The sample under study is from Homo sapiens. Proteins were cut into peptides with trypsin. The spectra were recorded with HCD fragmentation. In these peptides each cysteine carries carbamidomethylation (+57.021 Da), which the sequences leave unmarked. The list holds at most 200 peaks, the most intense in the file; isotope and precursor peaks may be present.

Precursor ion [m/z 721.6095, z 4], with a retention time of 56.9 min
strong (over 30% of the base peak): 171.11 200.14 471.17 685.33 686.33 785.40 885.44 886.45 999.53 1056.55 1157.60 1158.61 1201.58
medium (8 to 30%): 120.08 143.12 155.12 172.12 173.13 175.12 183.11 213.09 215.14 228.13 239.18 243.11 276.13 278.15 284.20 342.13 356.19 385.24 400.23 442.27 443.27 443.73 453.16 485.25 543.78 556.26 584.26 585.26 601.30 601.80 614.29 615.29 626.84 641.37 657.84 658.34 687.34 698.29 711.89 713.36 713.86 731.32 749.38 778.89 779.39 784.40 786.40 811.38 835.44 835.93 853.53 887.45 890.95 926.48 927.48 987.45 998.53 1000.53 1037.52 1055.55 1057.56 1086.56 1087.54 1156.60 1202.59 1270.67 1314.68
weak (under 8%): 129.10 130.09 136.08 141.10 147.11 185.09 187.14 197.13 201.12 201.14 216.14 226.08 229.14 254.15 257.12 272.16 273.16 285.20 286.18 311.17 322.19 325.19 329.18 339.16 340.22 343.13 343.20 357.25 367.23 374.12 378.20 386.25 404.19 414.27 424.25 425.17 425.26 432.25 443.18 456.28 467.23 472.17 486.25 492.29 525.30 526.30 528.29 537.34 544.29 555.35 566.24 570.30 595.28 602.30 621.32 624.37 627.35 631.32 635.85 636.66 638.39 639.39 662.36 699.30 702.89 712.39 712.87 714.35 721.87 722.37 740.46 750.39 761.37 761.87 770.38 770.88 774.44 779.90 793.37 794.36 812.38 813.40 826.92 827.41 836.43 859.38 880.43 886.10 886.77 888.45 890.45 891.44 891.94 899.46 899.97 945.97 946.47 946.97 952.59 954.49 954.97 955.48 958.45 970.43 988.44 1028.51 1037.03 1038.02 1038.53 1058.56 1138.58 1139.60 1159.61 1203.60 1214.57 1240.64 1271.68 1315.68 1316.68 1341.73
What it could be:
1. NLPDEEIFQQLNQLN[Deamidated]SLHQETIMK - high
Error: -1.1 ppm; From protein: COMM domain-containing protein 8 (COMMD8, Q9NX08); Position in protein: 69-92; Protein's organism: Homo sapiens; Stretches of unproven order: N1-L2, D4-E6, N12-Q13, T21-I22
Peak labels: 886.45 y_7+, 200.14 a_2+, 471.17 int(PDEE), 999.53 y_8+, 1201.58 y_10+, 120.08 Imm-F, 887.45 y_7+ isotope, 584.26 int(PDEEI), 228.13 b_2+, 1202.59 y_10+ isotope, 778.89 y_13++, 779.39 y_13++ isotope, 342.13 int(PDE), 890.95 y_15-NH3++, 811.38 b_7+, 1086.56 y_9+, 601.30 y_10++, 657.84 y_11++, 835.44 y_14++, 713.36 y_12-NH3++, 278.15 y_2+, 658.34 y_11++ isotope, 356.19 int(QLN), 585.26 int(PDEEI) isotope, 835.93 y_14++ isotope, 1314.68 y_11+, 601.80 y_10++ isotope, 749.38 y_6+, 543.78 y_9++, 443.73 y_7++, 713.86 y_12-NH3++ isotope, 1000.53 y_8+ isotope, 731.32 int(PDEEIF), 698.29 b_6+, 888.45 y_7+ 2nd isotope, 954.97 y_16-NH3++, 712.87 y_12-H2O++, 1037.03 y_17++, 147.11 y_1+, 472.17 int(PDEE) isotope, 955.48 y_16-NH3++ isotope, 1203.60 y_10+ 2nd isotope, 770.38 y_13-NH3++, 129.10 y_1-H2O+, 779.90 y_13++ 2nd isotope, 1315.68 y_11+ isotope, 201.14 a_2+ isotope, 836.43 y_14++ 2nd isotope, 1214.57 b_10+, 404.19 int(FQQ), 812.38 b_7+ isotope, 325.19 b_3+, 826.92 y_14-NH3++, 311.17 y_5++, 602.30 y_10++ 2nd isotope, 544.29 y_9++ isotope, 621.32 y_5+, 130.09 y_1-NH3+, 890.45 y_15-H2O++, 794.36 b_7-NH3+, 750.39 y_6+ isotope, 899.97 y_15++ isotope, 958.45 b_8+, 699.30 b_6+ isotope, 770.88 y_13-NH3++ isotope, 492.29 y_4+, 374.12 int(DEE), 899.46 y_15++, 954.49 y_16-H2O++, 886.10 y_22+++, 1316.68 y_11+ 2nd isotope, 343.13 int(PDE) isotope, 1028.51 y_17-NH3++, 793.37 b_7-H2O+, 229.14 b_2+ isotope